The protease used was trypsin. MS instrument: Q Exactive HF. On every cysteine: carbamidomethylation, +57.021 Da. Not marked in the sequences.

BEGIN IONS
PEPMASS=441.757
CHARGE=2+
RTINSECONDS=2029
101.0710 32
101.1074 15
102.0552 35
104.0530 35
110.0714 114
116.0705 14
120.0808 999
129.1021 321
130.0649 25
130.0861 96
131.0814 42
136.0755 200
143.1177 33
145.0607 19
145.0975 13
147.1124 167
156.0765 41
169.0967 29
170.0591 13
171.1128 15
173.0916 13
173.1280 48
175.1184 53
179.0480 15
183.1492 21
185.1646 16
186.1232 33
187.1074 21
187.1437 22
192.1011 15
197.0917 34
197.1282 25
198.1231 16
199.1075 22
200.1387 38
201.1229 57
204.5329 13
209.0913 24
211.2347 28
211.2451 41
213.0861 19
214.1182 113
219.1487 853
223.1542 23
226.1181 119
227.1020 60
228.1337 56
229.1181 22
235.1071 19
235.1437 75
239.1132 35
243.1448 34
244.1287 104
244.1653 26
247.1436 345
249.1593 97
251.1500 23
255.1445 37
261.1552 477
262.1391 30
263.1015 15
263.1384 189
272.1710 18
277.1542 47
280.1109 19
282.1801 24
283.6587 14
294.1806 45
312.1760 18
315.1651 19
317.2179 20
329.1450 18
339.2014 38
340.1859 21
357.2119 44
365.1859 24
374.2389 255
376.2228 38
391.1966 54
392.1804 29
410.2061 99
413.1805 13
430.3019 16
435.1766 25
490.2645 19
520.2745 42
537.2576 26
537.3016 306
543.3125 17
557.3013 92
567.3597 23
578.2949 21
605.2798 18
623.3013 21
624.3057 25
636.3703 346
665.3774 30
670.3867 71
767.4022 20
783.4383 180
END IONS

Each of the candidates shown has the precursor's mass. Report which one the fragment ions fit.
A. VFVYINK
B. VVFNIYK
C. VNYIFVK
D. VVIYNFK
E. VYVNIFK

A
The b and y ion matches total 7 for A, 3 for B, 4 for C, 3 for D and 5 for E.

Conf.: near certain
Labelled peaks: 101.11 (imm K); 120.08 (imm F); 129.10 (y1-H2O); 130.09 (y1-NH3); 136.08 (imm Y); 147.11 (y1); 200.14 (IN-CO internal); 219.15 (a2); 228.13 (IN internal); 235.14 (VY-CO internal); 243.14 (y2-H2O); 244.13 (y2-NH3); 247.14 (b2); 249.16 (YI-CO internal); 261.16 (y2); 263.14 (VY internal); 277.15 (YI internal); 357.21 (y3-NH3); 374.24 (y3); 376.22 (VYI internal); 391.20 (YIN internal); 410.21 (FVY internal); 490.26 (VYIN internal); 520.27 (y4-NH3); 537.30 (y4); 636.37 (y5); 783.44 (y6)